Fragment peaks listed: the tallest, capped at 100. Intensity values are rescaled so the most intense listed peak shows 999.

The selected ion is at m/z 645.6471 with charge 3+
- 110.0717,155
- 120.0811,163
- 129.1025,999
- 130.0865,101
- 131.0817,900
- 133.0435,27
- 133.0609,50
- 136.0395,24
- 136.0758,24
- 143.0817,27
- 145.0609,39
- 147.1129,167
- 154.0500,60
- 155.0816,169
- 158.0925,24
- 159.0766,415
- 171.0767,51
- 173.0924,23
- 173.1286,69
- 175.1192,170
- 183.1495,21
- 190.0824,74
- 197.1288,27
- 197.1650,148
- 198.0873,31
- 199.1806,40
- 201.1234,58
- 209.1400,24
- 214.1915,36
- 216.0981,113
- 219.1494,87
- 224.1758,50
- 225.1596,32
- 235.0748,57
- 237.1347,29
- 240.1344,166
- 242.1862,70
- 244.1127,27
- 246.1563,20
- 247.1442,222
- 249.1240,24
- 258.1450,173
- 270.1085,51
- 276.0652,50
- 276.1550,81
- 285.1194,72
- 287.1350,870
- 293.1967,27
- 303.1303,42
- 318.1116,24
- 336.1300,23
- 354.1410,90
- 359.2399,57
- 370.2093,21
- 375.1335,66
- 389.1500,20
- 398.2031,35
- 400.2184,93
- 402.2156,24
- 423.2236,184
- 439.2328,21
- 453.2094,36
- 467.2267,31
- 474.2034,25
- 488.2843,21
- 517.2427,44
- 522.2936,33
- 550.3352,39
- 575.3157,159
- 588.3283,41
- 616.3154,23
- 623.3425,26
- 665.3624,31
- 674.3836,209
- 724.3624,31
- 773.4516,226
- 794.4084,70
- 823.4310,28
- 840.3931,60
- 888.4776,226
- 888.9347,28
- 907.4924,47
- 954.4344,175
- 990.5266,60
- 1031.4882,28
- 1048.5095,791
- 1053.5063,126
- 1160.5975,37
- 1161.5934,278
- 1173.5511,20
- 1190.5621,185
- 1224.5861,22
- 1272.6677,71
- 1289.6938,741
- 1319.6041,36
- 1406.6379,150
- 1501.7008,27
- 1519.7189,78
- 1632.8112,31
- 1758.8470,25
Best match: SAGSLISEHVNGC(+57.02)TVFEK
Confidence: 99%
Modified residues: carbamidomethylation on C13; Monoisotopic mass: 1933.9204 Da; Mass error: -0.5 ppm; Intensity explained: 42%; Cleavages seen: 15 of 17; Source protein: Inositol-1-monophosphatase (LOC118264037, A0A2H1WRD3); Protein positions: 17-34; Species: Spodoptera frugiperda; Stretches of unproven order: S1-A2, G12-C13
Matched peaks: 129.1025 -> y1-H2O; 131.0817 -> a2; 159.0766 -> b2; 1190.5621 -> y10; 423.2236 -> y3; 954.4344 -> y8; 258.1450 -> y2-H2O; 147.1129 -> y1; 120.0811 -> imm F; 110.0717 -> imm H; 1406.6379 -> y12; 1053.5063 -> y9; 216.0981 -> b3; 130.0865 -> y1-NH3; 354.1410 -> internal-SEH; 276.1550 -> y2; 1519.7189 -> y13; 285.1194 -> b4-H2O; 840.3931 -> y7; 303.1303 -> b4; 453.2094 -> internal-SEHV; 1319.6041 -> y11; 398.2031 -> b5-H2O; 522.2936 -> y4; 198.0873 -> b3-H2O; 1632.8112 -> y14; 467.2267 -> internal-ISEH; 888.9347 -> y16++; 133.0435 -> imm C(cam); 1501.7008 -> y13-H2O; 623.3425 -> y5; 1758.8470 -> y16-H2O; 336.1300 -> internal-SEH-H2O

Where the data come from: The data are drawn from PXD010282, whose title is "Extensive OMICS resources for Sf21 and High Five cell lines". The study covers Spodoptera frugiperda and Trichoplusia ni. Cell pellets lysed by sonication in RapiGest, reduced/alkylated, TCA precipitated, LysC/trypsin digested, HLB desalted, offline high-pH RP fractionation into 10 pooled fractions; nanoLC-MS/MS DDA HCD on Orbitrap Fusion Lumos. Conditions of this sample: strain: Sf21; material: cells; extract: tryptic peptides, high pH reversed-phase prefractionated; method: MaxQuant Andromeda peak list, HCD FTMS. Proteins were proteolysed with trypsin. Where isotope peaks gave a fragment's charge, it was converted to its singly charged m/z.